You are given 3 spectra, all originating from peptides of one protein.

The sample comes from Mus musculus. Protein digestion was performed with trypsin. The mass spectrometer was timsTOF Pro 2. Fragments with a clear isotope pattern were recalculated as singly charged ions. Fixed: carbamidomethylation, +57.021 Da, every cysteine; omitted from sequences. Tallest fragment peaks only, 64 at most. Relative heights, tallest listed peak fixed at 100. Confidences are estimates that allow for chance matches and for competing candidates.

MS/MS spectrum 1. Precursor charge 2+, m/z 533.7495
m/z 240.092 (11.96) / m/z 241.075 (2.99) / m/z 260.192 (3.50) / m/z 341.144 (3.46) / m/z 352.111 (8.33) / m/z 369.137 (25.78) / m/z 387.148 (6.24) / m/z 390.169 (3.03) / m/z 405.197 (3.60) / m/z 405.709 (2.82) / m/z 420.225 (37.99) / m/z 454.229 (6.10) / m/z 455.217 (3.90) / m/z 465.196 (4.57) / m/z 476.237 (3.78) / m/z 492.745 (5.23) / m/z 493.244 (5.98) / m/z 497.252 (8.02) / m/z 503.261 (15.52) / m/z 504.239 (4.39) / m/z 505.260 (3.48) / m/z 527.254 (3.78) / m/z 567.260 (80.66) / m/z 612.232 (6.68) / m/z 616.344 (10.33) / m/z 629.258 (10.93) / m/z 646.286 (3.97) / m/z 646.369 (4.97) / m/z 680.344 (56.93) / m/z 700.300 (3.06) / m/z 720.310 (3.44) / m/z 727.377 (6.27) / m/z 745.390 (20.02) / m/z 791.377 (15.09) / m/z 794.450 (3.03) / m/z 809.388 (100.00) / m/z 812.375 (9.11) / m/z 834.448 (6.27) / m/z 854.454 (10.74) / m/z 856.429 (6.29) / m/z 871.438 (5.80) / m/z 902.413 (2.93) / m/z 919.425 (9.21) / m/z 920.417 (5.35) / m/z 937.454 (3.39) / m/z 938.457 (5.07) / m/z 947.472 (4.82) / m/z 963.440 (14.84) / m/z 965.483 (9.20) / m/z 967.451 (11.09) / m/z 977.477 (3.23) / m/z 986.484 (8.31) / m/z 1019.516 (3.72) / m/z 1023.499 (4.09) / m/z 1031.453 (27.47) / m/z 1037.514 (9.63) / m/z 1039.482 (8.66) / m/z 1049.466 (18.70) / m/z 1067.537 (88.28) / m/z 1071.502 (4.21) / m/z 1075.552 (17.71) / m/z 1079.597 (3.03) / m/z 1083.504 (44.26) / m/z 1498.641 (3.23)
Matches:
* EQELM(ox)CIK (high)
Ions assigned: 369.137 [b3-H2O+], 387.148 [b3+], 390.169 [internal ELM(ox)], 405.197 [y6++], 420.225 [y3+], 503.261 [y4-CH4SO+], 567.260 [y4+], 616.344 [y5-CH4SO+], 629.258 [b5-H2O+], 680.344 [y5+], 745.390 [y6-CH4SO+], 791.377 [y6-H2O+], 809.388 [y6+], 919.425 [y7-H2O+], 920.417 [y7-NH3+]

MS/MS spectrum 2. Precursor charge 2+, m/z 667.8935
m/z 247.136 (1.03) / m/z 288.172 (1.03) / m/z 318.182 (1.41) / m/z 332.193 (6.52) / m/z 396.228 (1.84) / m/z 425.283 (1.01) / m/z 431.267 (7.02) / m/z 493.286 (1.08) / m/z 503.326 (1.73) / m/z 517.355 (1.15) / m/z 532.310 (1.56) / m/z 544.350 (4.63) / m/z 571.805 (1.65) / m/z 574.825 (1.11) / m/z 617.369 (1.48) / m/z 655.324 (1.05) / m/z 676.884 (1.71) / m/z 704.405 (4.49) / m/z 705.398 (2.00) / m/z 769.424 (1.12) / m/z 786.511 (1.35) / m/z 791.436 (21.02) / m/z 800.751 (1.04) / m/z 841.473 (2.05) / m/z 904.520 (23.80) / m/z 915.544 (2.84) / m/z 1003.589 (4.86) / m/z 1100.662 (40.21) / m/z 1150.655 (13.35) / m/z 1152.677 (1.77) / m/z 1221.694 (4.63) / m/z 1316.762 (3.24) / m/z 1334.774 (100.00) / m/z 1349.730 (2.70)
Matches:
* LAFVLSSNSLKR (high)
Ions assigned: 318.182 [internal AFV], 332.193 [b3+], 431.267 [b4+], 493.286 [y9-H2O++], 503.326 [y4+], 544.350 [b5+], 617.369 [y5+], 704.405 [y6+], 791.436 [y7+], 904.520 [y8+], 1003.589 [y9+], 1150.655 [y10+], 1221.694 [y11+], 1334.774 [parent+]

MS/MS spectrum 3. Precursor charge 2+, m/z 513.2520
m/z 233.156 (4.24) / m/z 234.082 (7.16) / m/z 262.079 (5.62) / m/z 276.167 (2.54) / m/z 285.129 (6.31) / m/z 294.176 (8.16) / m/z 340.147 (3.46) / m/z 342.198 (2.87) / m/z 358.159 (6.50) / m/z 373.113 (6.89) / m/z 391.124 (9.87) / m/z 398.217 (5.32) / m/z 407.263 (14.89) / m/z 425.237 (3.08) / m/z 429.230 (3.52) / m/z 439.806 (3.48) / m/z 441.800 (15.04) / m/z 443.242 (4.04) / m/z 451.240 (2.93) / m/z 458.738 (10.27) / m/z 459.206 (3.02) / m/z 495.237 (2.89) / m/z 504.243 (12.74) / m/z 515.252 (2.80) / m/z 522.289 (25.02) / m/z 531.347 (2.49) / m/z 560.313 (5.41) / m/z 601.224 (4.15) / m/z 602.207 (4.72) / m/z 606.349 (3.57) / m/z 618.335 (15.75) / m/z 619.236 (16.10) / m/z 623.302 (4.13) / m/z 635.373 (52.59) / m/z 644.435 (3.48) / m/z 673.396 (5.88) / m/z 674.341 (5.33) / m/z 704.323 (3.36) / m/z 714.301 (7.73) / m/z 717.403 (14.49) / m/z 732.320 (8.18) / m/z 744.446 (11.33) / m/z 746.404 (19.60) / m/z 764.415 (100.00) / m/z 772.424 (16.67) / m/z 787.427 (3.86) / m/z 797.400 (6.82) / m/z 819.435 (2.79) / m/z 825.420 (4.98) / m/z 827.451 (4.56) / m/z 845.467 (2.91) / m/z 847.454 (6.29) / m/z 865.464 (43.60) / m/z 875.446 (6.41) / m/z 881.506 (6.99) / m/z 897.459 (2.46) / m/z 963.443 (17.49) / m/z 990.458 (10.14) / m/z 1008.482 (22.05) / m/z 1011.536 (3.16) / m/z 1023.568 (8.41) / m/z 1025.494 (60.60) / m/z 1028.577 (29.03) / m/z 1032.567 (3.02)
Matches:
* CTELDLFK (high)
Ions assigned: 276.167 [y2-H2O+], 294.176 [y2+], 340.147 [internal ELD-H2O], 342.198 [internal LDL], 358.159 [internal ELD], 373.113 [b3-H2O+], 391.124 [b3+], 407.263 [y3+], 459.206 [internal TELD], 504.243 [parent-H2O++], 522.289 [y4+], 601.224 [b5-H2O+], 619.236 [b5+], 635.373 [y5+], 704.323 [a6+], 732.320 [b6+], 746.404 [y6-H2O+], 764.415 [y6+], 847.454 [y7-H2O+], 865.464 [y7+], 1025.494 [parent+]

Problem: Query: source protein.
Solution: Kelch-like protein 13 (Klhl13, Q80TF4).

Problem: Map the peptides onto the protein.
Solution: EQELMCIK (128-135), LAFVLSSNSLKR (239-250), CTELDLFK (251-258).

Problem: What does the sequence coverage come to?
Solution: Of the 654 residues in the protein, the peptides cover 28, or 4%.